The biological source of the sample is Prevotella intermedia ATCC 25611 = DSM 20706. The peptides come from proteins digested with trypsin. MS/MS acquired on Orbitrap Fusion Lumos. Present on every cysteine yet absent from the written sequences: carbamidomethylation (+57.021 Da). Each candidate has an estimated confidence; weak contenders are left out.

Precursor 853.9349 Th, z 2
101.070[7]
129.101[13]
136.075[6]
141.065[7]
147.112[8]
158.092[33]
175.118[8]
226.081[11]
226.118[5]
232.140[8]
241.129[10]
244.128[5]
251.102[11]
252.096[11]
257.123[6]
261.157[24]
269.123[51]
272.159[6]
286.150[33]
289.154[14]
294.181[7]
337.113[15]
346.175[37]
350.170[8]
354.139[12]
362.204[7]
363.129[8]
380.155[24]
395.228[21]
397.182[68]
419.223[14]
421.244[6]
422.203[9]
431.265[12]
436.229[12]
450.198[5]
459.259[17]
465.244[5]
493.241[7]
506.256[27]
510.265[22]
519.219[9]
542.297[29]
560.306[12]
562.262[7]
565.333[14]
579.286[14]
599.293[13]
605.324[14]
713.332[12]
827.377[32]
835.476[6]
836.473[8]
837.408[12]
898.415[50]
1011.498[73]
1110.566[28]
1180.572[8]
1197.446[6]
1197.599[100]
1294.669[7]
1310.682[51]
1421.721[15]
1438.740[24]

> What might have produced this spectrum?
* [+26.0157]-NQQLSVLANNYGFGR, probability 85%
* other, probability 15%

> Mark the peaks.
y1+ 175.118, y2+ 232.140, y4+ 436.229, y5+ 599.293, y6+ 713.332, y7+ 827.377, y8+ 898.415, y9+ 1011.498, y9++ 506.256, y10+ 1110.566, y11+ 1197.599, y12+ 1310.682, y13+ 1438.740, b1+ 141.065, b2+ 269.123, b3+ 397.182, b4+ 510.265, y1-NH3+ 158.092, y11-NH3+ 1180.572, y13-NH3+ 1421.721, b2-NH3+ 252.096, b3-NH3+ 380.155, b4-NH3+ 493.241, b5-H2O+ 579.286, a2+ 241.129, int QQ 257.123, imm(Q) 101.070, imm(Y) 136.075

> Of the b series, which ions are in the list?
b1, b2, b3 and b4.

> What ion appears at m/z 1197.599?
Identity of m/z 1197.599: y11+ - the last 11 residues (SVLANNYGFGR), charge 1+.

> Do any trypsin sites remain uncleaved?
None were missed.